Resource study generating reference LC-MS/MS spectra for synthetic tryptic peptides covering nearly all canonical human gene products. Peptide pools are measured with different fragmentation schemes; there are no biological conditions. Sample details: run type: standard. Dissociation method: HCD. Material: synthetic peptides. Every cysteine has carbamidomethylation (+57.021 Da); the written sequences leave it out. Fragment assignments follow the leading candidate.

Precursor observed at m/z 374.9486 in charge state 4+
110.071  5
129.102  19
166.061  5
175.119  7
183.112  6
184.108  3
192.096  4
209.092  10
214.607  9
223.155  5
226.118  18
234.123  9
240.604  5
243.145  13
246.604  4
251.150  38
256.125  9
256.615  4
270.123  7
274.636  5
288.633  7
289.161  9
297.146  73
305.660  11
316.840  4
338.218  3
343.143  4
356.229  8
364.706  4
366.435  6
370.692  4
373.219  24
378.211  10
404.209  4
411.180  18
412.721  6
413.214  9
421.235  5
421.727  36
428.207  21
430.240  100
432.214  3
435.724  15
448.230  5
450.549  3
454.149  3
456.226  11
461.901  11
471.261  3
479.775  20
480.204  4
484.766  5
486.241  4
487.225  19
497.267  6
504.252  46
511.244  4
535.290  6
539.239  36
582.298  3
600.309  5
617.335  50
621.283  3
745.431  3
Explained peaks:
y1 +R: 175.12
y2 +N: 289.16
y4 +QS: 504.25
y5 +L: 617.34
y6 +K: 745.43
y6^2+: 373.22
y7^2+ +N: 430.24
y8^2+ +V: 479.78
y11^3+ +HCQ: 461.90
b2 +LH: 251.15
b3 +C: 411.18
b4 +Q: 539.24
b4^2+: 270.12
b8^2+: 497.27
y4-H2O: 486.24
y4-NH3: 487.23
y5-NH3: 600.31
y6-NH3^2+: 364.71
y7-H2O^2+: 421.24
y7-NH3^2+: 421.73
y8-NH3^2+: 471.26
y9-NH3^2+: 535.29
b5-NH3: 621.28
b7-NH3^2+: 432.21
a2: 223.16
a4: 511.24
precursor-NH3^4+: 370.69
int. NK: 243.15
int. NKL: 356.23
immonium H: 110.07
Peptide call: LHCQVNKLQSNR
Match confidence: 99%
Calculated mass: 1495.7678 Da
Precursor mass error: -1.7 ppm
Backbone bonds with an ion: 10 of 11
Precursor neutral mass: 1495.765 Da
Order not shown by the fragments: Q9-S10